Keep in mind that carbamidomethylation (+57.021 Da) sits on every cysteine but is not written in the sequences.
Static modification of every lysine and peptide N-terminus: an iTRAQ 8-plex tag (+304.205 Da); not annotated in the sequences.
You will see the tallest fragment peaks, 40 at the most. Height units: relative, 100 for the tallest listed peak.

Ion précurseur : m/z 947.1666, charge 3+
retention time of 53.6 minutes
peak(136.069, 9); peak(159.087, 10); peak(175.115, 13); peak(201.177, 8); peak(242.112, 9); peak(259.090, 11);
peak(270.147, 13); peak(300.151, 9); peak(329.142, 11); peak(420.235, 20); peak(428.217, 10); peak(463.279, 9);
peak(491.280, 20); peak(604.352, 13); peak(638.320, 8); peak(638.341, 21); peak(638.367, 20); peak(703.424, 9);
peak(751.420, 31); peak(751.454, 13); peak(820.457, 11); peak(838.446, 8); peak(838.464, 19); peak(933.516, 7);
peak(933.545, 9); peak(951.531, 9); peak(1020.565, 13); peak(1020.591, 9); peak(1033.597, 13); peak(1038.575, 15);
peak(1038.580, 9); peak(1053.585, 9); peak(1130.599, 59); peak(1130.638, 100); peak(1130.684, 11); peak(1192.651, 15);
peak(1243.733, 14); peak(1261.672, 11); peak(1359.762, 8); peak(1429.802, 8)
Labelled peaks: internal-PSG (242.112) | internal-PSGS (329.142) | b1 (420.235) | a2 (463.279) | b2 (491.280) | y6 (604.352) | b3 (638.341) | y7 (703.424) | b4 (751.420) | b5-H2O (820.457) | b5 (838.464) | b6-H2O (933.545) | b6 (951.531) | b7-H2O (1020.565) | b7 (1038.575) | y12 (1130.599) | b9-H2O (1192.651)
Possible identities: {"DAFISLSATSLADLPSGSVVGTASLR": "90%"}
Calculated mass: 2838.5282 Da
Precursor error: -17.7 ppm
Bonds covered: 10 of 25
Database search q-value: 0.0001

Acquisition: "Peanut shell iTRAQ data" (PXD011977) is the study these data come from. Organism: Arachis hypogaea. Experimental condition: run type: fraction series; material: shell; extract: high-pH reversed-phase peptide fraction; itraq channels: mixed treatment conditions. Protein digestion was performed with trypsin. Recorded on TripleTOF 5600.